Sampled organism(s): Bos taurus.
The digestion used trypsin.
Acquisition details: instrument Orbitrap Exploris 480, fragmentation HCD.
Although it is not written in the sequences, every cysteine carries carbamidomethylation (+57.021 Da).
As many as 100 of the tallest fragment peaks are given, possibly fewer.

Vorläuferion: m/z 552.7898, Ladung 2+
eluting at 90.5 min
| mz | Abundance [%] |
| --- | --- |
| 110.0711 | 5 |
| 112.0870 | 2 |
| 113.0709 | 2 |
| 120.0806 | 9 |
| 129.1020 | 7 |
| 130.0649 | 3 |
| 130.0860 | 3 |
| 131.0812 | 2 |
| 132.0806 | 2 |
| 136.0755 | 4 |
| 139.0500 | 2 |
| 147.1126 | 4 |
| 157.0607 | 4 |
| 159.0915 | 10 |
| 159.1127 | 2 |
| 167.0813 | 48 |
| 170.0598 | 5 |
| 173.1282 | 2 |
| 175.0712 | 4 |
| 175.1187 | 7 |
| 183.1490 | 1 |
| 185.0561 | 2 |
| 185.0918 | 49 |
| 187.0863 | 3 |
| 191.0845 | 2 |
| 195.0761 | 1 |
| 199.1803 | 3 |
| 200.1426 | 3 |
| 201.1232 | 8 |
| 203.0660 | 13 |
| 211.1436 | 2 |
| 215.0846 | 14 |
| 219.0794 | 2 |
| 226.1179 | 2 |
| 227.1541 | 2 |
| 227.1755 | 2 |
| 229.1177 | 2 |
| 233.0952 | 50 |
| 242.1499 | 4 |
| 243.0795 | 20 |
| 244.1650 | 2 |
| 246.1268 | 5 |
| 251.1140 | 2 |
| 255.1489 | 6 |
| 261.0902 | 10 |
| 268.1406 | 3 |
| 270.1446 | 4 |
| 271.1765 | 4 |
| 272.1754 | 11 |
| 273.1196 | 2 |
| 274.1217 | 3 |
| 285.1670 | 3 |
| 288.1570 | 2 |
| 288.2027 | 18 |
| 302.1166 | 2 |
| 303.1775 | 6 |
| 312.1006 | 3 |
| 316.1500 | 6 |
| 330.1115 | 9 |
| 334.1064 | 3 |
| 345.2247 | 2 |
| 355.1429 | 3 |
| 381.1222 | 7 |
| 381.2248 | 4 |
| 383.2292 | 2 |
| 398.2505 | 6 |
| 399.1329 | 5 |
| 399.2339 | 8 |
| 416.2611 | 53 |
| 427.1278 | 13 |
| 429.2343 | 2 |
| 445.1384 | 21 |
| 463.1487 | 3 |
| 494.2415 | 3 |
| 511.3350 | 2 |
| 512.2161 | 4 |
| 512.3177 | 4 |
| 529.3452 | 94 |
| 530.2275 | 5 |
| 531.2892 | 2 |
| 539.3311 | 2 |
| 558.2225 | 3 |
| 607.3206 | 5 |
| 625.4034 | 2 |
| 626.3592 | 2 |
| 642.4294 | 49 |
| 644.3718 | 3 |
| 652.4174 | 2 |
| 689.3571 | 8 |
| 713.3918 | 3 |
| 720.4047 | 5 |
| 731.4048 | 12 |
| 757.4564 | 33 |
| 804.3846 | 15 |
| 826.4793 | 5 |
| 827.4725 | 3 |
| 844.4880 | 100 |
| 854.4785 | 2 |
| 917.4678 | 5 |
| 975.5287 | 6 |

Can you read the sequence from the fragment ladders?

Precursor neutral mass is 1103.565 Da (m/z 552.7898, charge state 2+).

Stepping through the y ions from the C-terminus, beginning from water plus a proton (19.018):
y2 288.2027: +269.1849 = a gap consistent with L/I + R
y3 416.2611: +128.0584 = Q
y4 529.3452: +113.0841 = L/I
y5 642.4294: +113.0842 = L/I
y6 757.4564: +115.0270 = D
y7 844.4880: +87.0316 = S
y8 975.5287: +131.0407 = M
Between the last y ion and the whole peptide (MH+): 129.04 = E

b fragments, read from the N-terminus, starting with one proton (1.007):
b2 261.0902: +260.0829 = a gap consistent with E + M
b4 463.1487: +202.0585 = a gap consistent with A + M, or D + S

Combined: EMSDLLQ<gap 269.1849>. These steps give only the mass of each gap. L stands for leucine or isoleucine, which have the same mass.

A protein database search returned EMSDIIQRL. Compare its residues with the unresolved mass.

RL accounts for the 269.1849 gap (calc. 269.185).
The whole peptide comes to 1103.564 Da, against 1103.565 measured.

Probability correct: 0.99
Interpreted peaks: y2 288.2027, y3 416.2611, y4 529.3452, y5 642.4294, y6 757.4564, y7 844.4880, y8 975.5287, b2 261.0902, b4 463.1487, y2-NH3 271.1765, y3-H2O 398.2505, y3-NH3 399.2339, y4-H2O 511.3350, y4-NH3 512.3177, y5-NH3 625.4034, y7-H2O 826.4793, b2-H2O 243.0795, b3-H2O 330.1115, b4-H2O 445.1384, b5-H2O 558.2225, a2 233.0952, internal SD-CO 175.0712, internal SD-H2O 185.0561, internal MS-CO 191.0845, internal II-CO 199.1803, internal DI-CO 201.1232, internal SD 203.0660, internal MS 219.0794, internal II 227.1755, internal DI 229.1177, internal IQ 242.1499, internal QR 285.1670, internal SDI 316.1500, internal MSD 334.1064, internal SDII 429.2343, imm. R-NH3 112.0870